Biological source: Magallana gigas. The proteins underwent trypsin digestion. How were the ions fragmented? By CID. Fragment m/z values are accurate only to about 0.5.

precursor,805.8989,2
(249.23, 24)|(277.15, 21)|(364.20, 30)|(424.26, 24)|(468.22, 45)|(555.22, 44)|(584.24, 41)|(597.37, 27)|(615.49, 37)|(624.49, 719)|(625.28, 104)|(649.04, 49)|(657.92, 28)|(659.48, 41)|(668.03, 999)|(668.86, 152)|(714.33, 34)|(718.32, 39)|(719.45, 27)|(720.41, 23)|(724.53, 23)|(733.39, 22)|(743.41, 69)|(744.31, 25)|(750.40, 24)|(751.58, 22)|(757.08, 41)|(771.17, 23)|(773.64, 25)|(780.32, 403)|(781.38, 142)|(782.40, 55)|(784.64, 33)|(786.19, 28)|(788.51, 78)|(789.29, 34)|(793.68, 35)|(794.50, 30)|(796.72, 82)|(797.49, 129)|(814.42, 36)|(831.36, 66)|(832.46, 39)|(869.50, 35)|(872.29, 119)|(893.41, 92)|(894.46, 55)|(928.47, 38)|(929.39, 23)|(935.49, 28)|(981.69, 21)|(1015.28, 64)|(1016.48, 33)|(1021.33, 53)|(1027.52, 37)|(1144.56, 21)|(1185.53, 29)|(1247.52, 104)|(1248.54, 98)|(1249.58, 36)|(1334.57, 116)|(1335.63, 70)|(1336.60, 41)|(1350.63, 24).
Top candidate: YISPEQLPVC[Carbamidomethyl]YGGK (prob. 0.99)
Modifications: carbamidomethylation on C10
Calculated mass: 1609.7810 Da
Error: +1.4 ppm
Intensity explained: 65%
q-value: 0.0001
Peaks accounted for: y4 = 424.26, y5 = 584.24, y7 = 780.32, y8 = 893.41, y11 = 1247.52, y11^2 = 624.49, y12 = 1334.57, y12^2 = 668.03, b2 = 277.15, b3 = 364.20, b6 = 718.32, b7 = 831.36, b8 = 928.47, b9 = 1027.52, b11 = 1350.63, b7-17 = 814.42, a2 = 249.23, precursor-18^2 = 796.72, y7+i = 781.38, b7+i = 832.46, y8+i = 894.46, b8+i = 929.39, y11+i = 1248.54, y12+i = 1335.63